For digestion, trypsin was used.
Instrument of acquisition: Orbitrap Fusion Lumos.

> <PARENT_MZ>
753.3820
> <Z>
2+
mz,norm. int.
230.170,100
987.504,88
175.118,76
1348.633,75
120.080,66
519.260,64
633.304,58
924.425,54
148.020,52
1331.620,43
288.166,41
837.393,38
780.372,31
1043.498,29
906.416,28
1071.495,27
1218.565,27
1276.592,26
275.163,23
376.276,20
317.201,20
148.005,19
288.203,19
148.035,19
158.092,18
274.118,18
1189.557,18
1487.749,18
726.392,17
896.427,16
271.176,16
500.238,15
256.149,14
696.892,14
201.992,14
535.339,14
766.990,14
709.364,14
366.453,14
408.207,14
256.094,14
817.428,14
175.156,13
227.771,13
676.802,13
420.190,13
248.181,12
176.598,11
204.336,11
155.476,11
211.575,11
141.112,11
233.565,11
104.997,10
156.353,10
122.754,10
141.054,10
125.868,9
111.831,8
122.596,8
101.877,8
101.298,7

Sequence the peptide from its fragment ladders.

With m/z 753.3820 and charge 2+, the precursor has a neutral mass of 1504.749 Da.

Reading the y ions from the C-terminus, with water plus a proton (19.018) as the start:
y1 175.118: +156.100 = R
y2 288.203: +113.085 = L/I
y? 726.392: +438.189 = a gap, not read here
y? 987.504: +261.112 = a gap consistent with F + N
y? 1189.557: +202.053 = a gap consistent with D + S
From the last y ion up to MH+: 316.20 = S with the terminal +229.16

b series | from N-terminus | start H+ (1.007):
b1 317.201: +316.194 = S with the terminal +229.16
b3 519.260: +202.059 = a gap consistent with A + M, or D + S
b4 633.304: +114.044 = N
b5 780.372: +147.068 = F
b6 837.393: +57.021 = G
b7 924.425: +87.032 = S
b8 1071.495: +147.070 = F
b9 1218.565: +147.070 = F
Gap between the last b ion and the whole peptide (MH+, less water): 269.18 = a gap consistent with L/I + R

That gives [+229.1629]-S[202.059]NFGSFFLR; these steps do not settle the rest. Any L could be I.

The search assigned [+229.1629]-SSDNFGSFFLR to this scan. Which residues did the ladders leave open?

202.059 = SD (calculated 202.059)
Total: 1504.751 Da calculated, 1504.749 Da from the precursor.

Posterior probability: 0.99
Ion assignments:
230.170: cleaved tag
987.504: y8
175.118: y1
120.080: immonium F
519.260: b3
633.304: b4
924.425: b7
837.393: b6
780.372: b5
1043.498: a8
906.416: b7-H2O
1071.495: b8
1218.565: b9
317.201: b1
288.203: y2
158.092: y1-NH3
1189.557: y10
726.392: y6
896.427: a7
271.176: y2-NH3
709.364: y6-NH3